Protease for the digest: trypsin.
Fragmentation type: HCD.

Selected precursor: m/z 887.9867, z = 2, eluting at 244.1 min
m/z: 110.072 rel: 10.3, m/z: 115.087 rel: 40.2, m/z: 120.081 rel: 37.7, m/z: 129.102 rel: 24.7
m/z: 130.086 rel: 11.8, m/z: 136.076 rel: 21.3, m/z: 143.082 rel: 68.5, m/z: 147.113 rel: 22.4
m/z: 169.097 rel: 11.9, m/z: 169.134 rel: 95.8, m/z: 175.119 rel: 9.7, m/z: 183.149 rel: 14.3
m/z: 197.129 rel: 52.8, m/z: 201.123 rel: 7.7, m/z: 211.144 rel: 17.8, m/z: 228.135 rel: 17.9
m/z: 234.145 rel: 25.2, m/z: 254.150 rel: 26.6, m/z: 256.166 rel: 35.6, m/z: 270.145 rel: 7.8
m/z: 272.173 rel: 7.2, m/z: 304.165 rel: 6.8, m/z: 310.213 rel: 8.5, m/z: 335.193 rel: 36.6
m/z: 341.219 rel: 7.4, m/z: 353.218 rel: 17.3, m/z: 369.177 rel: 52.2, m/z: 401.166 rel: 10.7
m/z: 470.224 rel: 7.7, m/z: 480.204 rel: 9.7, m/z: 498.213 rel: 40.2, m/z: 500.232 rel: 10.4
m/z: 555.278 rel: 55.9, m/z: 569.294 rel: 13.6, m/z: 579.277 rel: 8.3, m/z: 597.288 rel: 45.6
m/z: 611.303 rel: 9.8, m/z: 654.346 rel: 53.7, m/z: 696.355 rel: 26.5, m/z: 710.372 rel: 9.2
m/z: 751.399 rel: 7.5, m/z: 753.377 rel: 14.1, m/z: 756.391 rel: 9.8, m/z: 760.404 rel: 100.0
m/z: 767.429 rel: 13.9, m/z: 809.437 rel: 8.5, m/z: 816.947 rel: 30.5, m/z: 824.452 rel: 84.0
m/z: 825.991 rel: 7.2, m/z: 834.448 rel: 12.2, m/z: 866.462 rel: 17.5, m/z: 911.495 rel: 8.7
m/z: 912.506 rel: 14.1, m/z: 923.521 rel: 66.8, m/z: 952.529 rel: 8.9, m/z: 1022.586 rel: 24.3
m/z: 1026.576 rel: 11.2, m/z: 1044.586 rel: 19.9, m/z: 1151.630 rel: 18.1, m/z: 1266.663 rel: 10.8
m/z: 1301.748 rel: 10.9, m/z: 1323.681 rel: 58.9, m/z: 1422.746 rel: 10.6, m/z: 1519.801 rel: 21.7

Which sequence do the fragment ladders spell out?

The precursor ion (m/z 887.9867, charge 2+) has a neutral mass of 1773.959 Da.

y ladder, read from the C-terminal end, beginning with water plus a proton (19.018):
y1 147.113: +128.095 = K
y2 234.145: +87.032 = S
y3 335.193: +101.048 = T
y5 555.278: +220.085 = maybe G + Y; order not shown
y6 654.346: +99.068 = V
y7 767.429: +113.083 = L/I
y8 824.452: +57.023 = G
y9 923.521: +99.069 = V
y10 1022.586: +99.065 = V
y11 1151.630: +129.044 = E
y12 1266.663: +115.033 = D
y13 1323.681: +57.018 = G
y14 1422.746: +99.065 = V
y15 1519.801: +97.055 = P
Gap from the last y ion to MH+: 255.17 = maybe R + V; order not shown

For the b series, read from the N-terminus and start from a proton (1.007):
b? 143.082: +142.075 = tentatively A + A
b? 256.166: +113.084 = L/I
b? 353.218: +97.052 = P
b? 753.377: +400.159 = an unassigned stretch

These singly charged ions give only part of the sequence: [gap 142.075]LPVGDEVVGLV[gap 220.085]TSK. Leu and Ile weigh the same, so both are written L.

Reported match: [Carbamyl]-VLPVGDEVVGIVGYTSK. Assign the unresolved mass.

The gap of 142.075 is [Carbamyl]-V, calculated 142.074.
The gap of 220.085 is GY, calculated 220.085.
The peptide's calculated mass is 1773.951 Da.

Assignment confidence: confident
Annotation:
  760.404 y(15)^2+
  169.134 int PV-28
  824.452 y(8)
  143.082 b(1)
  923.521 y(9)
  1323.681 y(13)
  555.278 y(5)
  654.346 y(6)
  197.129 int PV
  369.177 int PVGD
  597.288 int PVGDEV
  115.087 a(1)
  335.193 y(3)
  256.166 b(2)
  816.947 y(16)^2+
  254.150 int PVG
  234.145 y(2)
  129.102 y(1)-18
  1022.586 y(10)
  147.113 y(1)
  1519.801 y(15)
  136.076 immonium Y
  1151.630 y(11)
  211.144 int LP
  353.218 b(3)
  183.149 int LP-28
  753.377 b(7)
  767.429 y(7)
  130.086 y(1)-17
  1266.663 y(12)
  401.166 int VGDE
  1422.746 y(14)
  310.213 int LPV
  751.399 y(15)-18^2+